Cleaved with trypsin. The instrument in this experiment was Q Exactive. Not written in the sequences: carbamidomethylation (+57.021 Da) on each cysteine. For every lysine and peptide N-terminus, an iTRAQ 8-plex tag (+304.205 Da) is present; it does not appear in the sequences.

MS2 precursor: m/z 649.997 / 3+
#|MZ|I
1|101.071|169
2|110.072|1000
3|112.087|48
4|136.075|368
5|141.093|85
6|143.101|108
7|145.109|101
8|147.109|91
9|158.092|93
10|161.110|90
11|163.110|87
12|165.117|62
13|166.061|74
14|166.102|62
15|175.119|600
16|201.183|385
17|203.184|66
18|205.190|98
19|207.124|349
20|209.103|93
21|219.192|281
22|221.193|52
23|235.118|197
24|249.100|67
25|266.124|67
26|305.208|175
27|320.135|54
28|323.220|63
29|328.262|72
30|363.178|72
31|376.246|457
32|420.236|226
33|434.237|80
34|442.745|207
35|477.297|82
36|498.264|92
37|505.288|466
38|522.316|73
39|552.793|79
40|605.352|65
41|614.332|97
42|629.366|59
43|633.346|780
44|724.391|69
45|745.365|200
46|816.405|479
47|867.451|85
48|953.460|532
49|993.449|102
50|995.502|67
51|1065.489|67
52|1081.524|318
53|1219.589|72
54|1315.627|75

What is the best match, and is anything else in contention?
1. AEQPHQHAMYYLR (confidence 99%)

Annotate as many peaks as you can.
y1 +R (175.119), y4 +YYL (614.332), y5 +M (745.365), y6 +A (816.405), y7 +H (953.460), y8 +Q (1081.524), y10 +PH (1315.627), b1 +A (376.246), b2 +E (505.288), b3 +Q (633.346), b5 +PH (867.451), b5^2 (434.237), b6 +Q (995.502), b6^2 (498.264), y1-NH3 (158.092), a2 (477.297), a3 (605.352), internal PH-CO (207.124), internal HA (209.103), internal PH (235.118), internal HQ (266.124), internal QPH (363.178), immonium Q (101.071), immonium H (110.072), immonium R-NH3 (112.087), immonium Y (136.075), whole tag (305.208)

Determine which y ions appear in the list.
y1, y4, y5, y6, y7, y8 and y10.

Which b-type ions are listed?
b1, b2, b3, b5 and b6.

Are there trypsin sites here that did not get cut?
None present.

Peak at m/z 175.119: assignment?
m/z 175.119 is assigned as y1, that is, the last residue (R), charge 1+.